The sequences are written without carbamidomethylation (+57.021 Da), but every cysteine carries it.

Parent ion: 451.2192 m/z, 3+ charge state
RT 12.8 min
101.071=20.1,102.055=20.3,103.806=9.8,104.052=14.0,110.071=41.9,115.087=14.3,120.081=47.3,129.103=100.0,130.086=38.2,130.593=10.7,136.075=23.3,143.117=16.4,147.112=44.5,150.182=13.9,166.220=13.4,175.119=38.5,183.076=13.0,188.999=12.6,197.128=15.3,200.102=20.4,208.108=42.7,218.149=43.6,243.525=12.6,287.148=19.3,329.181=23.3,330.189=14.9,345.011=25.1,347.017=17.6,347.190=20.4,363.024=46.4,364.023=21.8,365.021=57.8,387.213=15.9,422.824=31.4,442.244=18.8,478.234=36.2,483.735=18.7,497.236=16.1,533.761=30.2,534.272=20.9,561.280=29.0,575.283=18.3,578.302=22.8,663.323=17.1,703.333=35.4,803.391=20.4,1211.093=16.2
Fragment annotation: y1+ +K 147.112 | y2+ +A 218.149 | y3+ +E 347.190 | y4+ +M 478.234 | y6+ +NA 663.323 | b4+ 561.280 | b6+ +QN 803.391 | y1-H2O+ 129.103 | y1-NH3+ 130.086 | y3-H2O+ 329.181 | b2-NH3+ 287.148 | b3-NH3++ 208.108 | immonium Q 101.071 | immonium E 102.055 | immonium M 104.052 | immonium F 120.081
Possible peptides:
#1 FRQEQNAMEAK [0.99]
Mods: none; Mass error: +0.5 ppm; Intensity explained: 44%; Bond coverage: 7 of 10; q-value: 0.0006; From protein: Acetyltransferase component of pyruvate dehydrogenase complex (VC_2413, Q9KPF5); Residues: 445-455; Taxon: Vibrio cholerae; Precursor neutral mass: 1350.636 Da

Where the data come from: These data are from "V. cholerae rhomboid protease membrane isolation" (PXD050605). Organism of origin: Vibrio cholerae O1 biovar El Tor str. N16961. Sample conditions: strain: N16961; material: membrane fraction; fraction: gel band 10. The peptides result from digestion with trypsin. What were the spectra measured on? Orbitrap Fusion Lumos.